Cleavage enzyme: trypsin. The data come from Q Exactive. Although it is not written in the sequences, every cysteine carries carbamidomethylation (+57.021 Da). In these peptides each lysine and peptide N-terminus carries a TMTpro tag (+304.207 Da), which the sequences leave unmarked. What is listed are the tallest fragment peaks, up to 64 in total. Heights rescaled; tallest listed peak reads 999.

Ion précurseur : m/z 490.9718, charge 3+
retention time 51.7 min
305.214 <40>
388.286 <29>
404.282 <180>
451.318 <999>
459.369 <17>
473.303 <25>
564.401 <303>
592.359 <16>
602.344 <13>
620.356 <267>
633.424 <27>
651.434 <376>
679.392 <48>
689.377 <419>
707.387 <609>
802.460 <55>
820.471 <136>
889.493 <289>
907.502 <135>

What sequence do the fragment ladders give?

Precursor: m/z 490.9718; charge: 3+; neutral mass: 1469.894 Da.

y series (read from the C-terminus; start 19.018, water plus a proton):
y1 451.318: +432.300 = K(+304.21)
y2 564.401: +113.083 = L/I
y3 651.434: +87.033 = S
Difference between MH+ and the last y ion: 819.47 = residues not identified by this step

Beginning at a proton (1.007), read the b ions from the N-terminus:
b1 404.282: +403.275 = V with the terminal +304.21
b3 620.356: +216.074 = perhaps D + T, or E + S (order unknown)
b4 707.387: +87.031 = S
b5 820.471: +113.084 = L/I
b6 907.502: +87.031 = S
Remaining mass between the last b ion and MH+ - H2O: 545.39 = perhaps K(+304.21) + L/I (order unknown)

These singly charged ions give only part of the sequence: V[gap 216.074]SLSLK. Any L could be I.

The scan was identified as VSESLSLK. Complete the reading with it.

- SE: calculated 216.075, observed 216.074
Whole peptide: calculated 1469.895 Da, measured 1469.894.

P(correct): 99%
Assignments: y1 (451.318); b4 (707.387); b4-H2O (689.377); y3 (651.434); y2 (564.401); b6-H2O (889.493); b3 (620.356); b1 (404.282); b5 (820.471); b6 (907.502); b5-H2O (802.460); a4 (679.392); cleaved tag (305.214); y3-H2O (633.424); b2-H2O (473.303); a3 (592.359); b3-H2O (602.344)